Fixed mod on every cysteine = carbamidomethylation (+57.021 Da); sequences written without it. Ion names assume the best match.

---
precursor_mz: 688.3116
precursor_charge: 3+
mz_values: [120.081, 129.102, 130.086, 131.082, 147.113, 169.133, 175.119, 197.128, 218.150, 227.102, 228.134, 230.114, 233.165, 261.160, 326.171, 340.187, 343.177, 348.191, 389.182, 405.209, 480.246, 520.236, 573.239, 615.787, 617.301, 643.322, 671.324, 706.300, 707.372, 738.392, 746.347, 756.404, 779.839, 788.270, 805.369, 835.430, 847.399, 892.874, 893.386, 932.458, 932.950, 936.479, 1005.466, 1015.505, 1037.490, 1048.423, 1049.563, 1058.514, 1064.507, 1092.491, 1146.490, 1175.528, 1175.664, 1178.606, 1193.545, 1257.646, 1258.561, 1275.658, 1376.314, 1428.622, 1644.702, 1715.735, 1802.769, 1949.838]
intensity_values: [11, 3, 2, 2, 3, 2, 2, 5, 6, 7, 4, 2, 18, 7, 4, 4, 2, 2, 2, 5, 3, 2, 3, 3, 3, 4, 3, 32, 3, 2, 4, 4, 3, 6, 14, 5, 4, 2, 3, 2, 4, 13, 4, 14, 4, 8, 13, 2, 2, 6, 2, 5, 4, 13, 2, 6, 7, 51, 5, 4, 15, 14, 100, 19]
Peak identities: 1802.77 (y16), 706.30 (y6), 1949.84 (y17), 233.17 (a2), 1644.70 (y14), 805.37 (y7), 1715.74 (y15), 1015.51 (y9), 120.08 (F immonium), 1048.42 (b9), 1258.56 (b11), 261.16 (b2), 405.21 (y3), 326.17 (internal DPL), 1428.62 (y12), 892.87 (y16-H2O(2+)), 175.12 (y1), 348.19 (b3), 520.24 (y4)
Top candidate: LFSASEFEDPLVGEDTER + a sodium ion in place of a proton (+21.982 Da) (site open) (probable)
Protein match: Squalene synthase (FDFT1, P37268)
Location: 186-203
Protein's organism: Homo sapiens

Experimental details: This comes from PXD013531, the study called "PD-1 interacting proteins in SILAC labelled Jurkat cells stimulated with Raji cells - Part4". Sample organism: Homo sapiens. Jurkat-PD-1-OST cells mixed with SILAC heavy (Lys8/Arg10) Raji cells plus SEE, lysed in n-dodecyl-β-maltoside, Strep-Tactin affinity purification, trypsin digestion; Orbitrap Fusion Lumos HCD data-dependent acquisition. Recorded for this sample: strain: Jurkat T cells with heavy-labelled Raji B cells; material: PD-1-OST affinity-purified complexes from cell lysate; extract: Strep-Tactin affinity purification. The proteins had been digested by trypsin. The measurements were made on Orbitrap Fusion Lumos. These are deconvoluted peaks, so an ion of higher charge, the precursor included, can appear at its 1+ m/z.